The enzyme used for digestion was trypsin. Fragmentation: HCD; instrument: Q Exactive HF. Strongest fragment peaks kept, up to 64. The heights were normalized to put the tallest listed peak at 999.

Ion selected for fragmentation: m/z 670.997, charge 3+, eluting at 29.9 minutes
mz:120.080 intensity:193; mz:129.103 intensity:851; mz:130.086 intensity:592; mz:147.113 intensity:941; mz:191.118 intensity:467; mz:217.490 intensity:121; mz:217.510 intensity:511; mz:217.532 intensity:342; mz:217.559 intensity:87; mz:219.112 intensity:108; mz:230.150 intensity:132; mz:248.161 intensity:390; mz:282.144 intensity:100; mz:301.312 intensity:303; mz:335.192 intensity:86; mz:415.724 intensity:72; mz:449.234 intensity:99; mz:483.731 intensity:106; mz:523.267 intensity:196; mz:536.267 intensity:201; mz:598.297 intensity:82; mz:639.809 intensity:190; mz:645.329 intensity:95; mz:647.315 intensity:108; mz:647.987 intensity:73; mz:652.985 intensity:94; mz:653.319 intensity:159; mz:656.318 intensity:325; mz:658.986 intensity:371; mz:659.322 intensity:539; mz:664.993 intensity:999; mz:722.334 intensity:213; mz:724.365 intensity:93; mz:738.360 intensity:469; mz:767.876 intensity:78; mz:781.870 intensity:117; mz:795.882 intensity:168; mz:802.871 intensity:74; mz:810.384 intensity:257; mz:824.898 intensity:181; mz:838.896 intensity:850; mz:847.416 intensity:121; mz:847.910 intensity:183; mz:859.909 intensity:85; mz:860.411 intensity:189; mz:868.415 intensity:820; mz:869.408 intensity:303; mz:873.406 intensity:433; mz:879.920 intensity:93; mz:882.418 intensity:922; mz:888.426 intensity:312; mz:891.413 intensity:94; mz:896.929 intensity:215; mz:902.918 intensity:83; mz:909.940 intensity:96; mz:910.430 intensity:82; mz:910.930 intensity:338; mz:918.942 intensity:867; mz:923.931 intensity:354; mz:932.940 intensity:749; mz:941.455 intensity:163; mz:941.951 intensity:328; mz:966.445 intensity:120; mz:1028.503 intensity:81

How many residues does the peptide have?
Residues: 20.

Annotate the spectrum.
y(1) +K	147.11
y(2) +T	248.16
y(3) +S	335.19
y(5) +GG	449.23
y(6) +S	536.27
y(8) +GE	722.33
y(9) +F	869.41
y(10) +P	966.45
y(10) 2+	483.73
y(17) 2+	868.42
y(18) 2+ +G	896.93
y(18) 3+	598.30
y(19) 3+ +F	647.32
b(2) +AF	219.11
b(8) 2+	415.72
b(10) 2+ +TN	523.27
b(12) 2+ +PF	645.33
b(14) 2+ +GE	738.36
b(15) 2+ +S	781.87
b(16) 2+ +G	810.38
b(17) 2+ +G	838.90
b(18) 2+ +S	882.42
b(19) 2+ +T	932.94
y(1)-H2O	129.10
y(1)-NH3	130.09
y(2)-H2O	230.15
y(16)-NH3 2+	795.88
y(17)-NH3 2+	859.91
y(18)-NH3 2+	888.43
b(7)-H2O	656.32
b(10)-NH3	1028.50
b(18)-H2O 2+	873.41
b(19)-H2O 2+	923.93
a(2)	191.12
precursor-H2O 3+	664.99
imm. F	120.08

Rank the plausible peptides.
* AFGQGGRRTNPFGESGGSTK [almost certain]